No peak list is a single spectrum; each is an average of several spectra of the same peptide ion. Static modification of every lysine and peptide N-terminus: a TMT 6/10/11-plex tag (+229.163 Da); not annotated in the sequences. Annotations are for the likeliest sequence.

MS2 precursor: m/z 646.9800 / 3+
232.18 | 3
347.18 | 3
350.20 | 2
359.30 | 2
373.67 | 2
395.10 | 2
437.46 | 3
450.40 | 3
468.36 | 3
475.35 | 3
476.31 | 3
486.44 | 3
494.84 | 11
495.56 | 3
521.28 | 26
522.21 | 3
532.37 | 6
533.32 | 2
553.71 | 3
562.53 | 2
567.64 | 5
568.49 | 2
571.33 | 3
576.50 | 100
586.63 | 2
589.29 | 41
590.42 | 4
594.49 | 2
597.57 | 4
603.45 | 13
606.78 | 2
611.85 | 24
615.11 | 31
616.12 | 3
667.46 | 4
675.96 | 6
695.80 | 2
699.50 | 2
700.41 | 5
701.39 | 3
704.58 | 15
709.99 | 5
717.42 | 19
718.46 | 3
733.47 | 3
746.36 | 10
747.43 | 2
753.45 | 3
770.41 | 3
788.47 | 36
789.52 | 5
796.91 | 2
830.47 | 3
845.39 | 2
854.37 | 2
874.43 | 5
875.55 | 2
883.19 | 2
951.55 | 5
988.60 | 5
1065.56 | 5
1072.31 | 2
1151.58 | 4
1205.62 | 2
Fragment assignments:
576.50,b8++
589.29,y6
788.47,y8
521.28,b3
611.85,b9++
717.42,y7
704.58,b11++
494.84,b7++
746.36,b5
675.96,b10++
532.37,y5
1065.56,y10
709.99,y13++
700.41,y7-NH3
789.52,y8 13C
988.60,b7
951.55,y9
1151.58,b8
597.57,y11++
522.21,b3 13C
475.35,y4
571.33,y6-H2O
347.18,y3
770.41,y8-H2O
450.40,b2
232.18,y2
701.39,y7-NH3 13C
883.19,b15++
699.50,y7-H2O
747.43,b5 13C
Putative peptide: GYAPQQNYAQGGQDGR
How sure: 99%
Modified residues: only the fixed ones | Chemical formula: C79[13C]4H124N25[15N]O28 | Calculated mass: 1937.9183 Da | Bonds covered: 13 of 15 | Stretches of unproven order: G1-Y2, P4-Q5

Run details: The origin of the sample is Zea mays. Fragmentation | CID. Low-resolution MS/MS; allow 0.5 m/z on fragment masses.